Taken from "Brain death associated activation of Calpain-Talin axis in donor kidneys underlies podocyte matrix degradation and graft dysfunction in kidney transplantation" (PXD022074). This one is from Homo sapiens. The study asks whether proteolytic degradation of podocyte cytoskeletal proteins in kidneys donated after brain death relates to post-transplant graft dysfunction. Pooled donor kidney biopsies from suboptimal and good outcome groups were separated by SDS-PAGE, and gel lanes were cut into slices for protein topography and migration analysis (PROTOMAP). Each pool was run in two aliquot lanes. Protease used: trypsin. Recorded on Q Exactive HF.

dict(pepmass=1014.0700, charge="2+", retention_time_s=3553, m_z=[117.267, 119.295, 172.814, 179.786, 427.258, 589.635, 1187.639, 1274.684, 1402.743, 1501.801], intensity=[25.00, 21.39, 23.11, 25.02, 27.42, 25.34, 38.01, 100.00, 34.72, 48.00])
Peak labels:
b4 427.258
y11 1187.639
y12 1274.684
y13 1402.743
y14 1501.801
Possible peptides: {"ALLEVVQSGGKNIELAVMR": 0.90}
Mods: none; Calculated mass: 2026.1245 Da; Precursor error: +0.5 ppm; Matched intensity: 67%; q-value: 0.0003; Organism: Homo sapiens; Order not shown by the fragments: A1-E4, G9-R19